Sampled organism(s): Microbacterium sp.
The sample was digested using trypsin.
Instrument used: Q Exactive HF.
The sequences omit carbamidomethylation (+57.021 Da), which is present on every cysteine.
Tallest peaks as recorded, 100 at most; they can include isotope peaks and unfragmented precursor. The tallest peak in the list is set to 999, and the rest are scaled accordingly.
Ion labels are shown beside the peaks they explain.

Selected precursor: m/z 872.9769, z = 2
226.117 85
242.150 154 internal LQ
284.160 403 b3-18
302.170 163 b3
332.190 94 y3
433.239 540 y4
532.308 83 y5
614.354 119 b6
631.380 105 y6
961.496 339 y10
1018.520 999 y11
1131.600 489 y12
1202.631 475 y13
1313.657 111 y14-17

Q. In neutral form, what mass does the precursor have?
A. It is 1743.939 Da, since (m/z − 1.00728) × 2 gives that value.

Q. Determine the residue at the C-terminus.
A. K, lysine.

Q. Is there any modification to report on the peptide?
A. Negative.

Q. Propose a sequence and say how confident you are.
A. TSILQAIGSGADVVTANK
Assignment confidence: confident

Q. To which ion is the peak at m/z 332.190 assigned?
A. You are looking at y3 at m/z 332.190, which corresponds to the last 3 residues (ANK), charge 1+.

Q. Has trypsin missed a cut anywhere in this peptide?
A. Missed cleavages: none.